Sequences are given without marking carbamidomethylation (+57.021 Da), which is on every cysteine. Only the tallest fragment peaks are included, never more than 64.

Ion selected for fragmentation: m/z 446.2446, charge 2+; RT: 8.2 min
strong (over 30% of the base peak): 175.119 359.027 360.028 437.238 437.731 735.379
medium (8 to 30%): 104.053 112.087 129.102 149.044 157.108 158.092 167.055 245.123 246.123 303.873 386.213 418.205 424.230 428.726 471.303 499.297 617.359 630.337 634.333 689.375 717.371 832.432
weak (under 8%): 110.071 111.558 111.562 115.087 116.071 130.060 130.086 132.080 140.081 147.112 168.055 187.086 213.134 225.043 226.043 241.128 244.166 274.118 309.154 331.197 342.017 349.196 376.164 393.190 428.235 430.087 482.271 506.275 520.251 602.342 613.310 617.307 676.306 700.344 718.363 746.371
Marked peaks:
m/z 175.119: y(1) +R
m/z 393.190: y(3) +MS
m/z 506.275: y(4) +I
m/z 634.333: y(5) +Q
m/z 735.379: y(6) +T
m/z 386.213: b(3) +RTQ
m/z 499.297: b(4) +I
m/z 630.337: b(5) +M
m/z 717.371: b(6) +S
m/z 157.108: y(1)-H2O
m/z 158.092: y(1)-NH3
m/z 245.123: y(2)-NH3
m/z 376.164: y(3)-NH3
m/z 617.307: y(5)-NH3
m/z 309.154: y(5)-NH3^2
m/z 241.128: b(2)-NH3
m/z 482.271: b(4)-NH3
m/z 613.310: b(5)-NH3
m/z 700.344: b(6)-NH3
m/z 471.303: a(4)
m/z 602.342: a(5)
m/z 689.375: a(6)
m/z 437.238: precursor-H2O^2
m/z 437.731: precursor-NH3^2
m/z 104.053: imm M
m/z 112.087: imm R-NH3
First choice: RTQIMSR
P(correct): 99%
PTMs: none
Theoretical neutral mass: 890.4756 Da
Mass error: -1.1 ppm
Matched intensity: 54%
Bonds covered: 6 of 6
Taxon: Homo sapiens
Observed mass: 890.475 Da
Order not shown by the fragments: none

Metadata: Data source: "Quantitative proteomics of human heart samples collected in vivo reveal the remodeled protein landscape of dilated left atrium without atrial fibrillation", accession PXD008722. The specimen is from Homo sapiens. The proteins were cleaved with trypsin. The instrument in this experiment was Q Exactive; ions were fragmented by HCD.